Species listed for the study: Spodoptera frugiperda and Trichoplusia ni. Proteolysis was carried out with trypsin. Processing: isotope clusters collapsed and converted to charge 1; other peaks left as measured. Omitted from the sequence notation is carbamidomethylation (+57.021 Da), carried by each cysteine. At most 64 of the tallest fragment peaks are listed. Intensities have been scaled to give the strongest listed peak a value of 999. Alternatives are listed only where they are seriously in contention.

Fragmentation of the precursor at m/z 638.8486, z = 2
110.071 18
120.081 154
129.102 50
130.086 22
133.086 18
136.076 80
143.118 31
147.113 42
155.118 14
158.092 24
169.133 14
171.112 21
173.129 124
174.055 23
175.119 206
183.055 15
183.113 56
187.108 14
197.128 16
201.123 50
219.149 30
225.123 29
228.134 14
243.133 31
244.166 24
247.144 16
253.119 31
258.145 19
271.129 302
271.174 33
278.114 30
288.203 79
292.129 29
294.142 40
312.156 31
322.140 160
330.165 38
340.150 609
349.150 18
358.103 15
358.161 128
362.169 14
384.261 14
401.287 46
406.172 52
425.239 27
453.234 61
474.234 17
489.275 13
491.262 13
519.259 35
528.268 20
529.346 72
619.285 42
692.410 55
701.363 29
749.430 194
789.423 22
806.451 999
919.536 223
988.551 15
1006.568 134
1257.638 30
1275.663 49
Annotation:
- y1, 175.119
- y2, 288.203
- y3, 401.287
- y4, 529.346
- y5, 692.410
- y6, 749.430
- y7, 806.451
- y8, 919.536
- y9, 1006.568
- b2, 271.129
- b3, 358.161
- b5, 528.268
- y1-NH3, 158.092
- y2-NH3, 271.174
- y3-NH3, 384.261
- y7-NH3, 789.423
- y9-H2O, 988.551
- b2-H2O, 253.119
- b3-H2O, 340.150
- b4-H2O, 453.234
- a2, 243.133
- a3, 330.165
- int LG-CO, 143.118
- int LG, 171.112
- int LS-CO, 173.129
- int LS-H2O, 183.113
- int LS, 201.123
- int LGG, 228.134
- int SLG, 258.145
- int GGY, 278.114
- int YQ, 292.129
- int GYQ, 349.150
- int GGYQ, 406.172
- Imm-Y, 136.076
Proposed sequence: (fo)-ELSLGGYQILR
Conf.: 85%
Competing matches: none close
Modifications: formylation on the N-terminus; Monoisotopic mass: 1275.6823 Da; Precursor mass error: +0.3 ppm; Intensity explained: 79%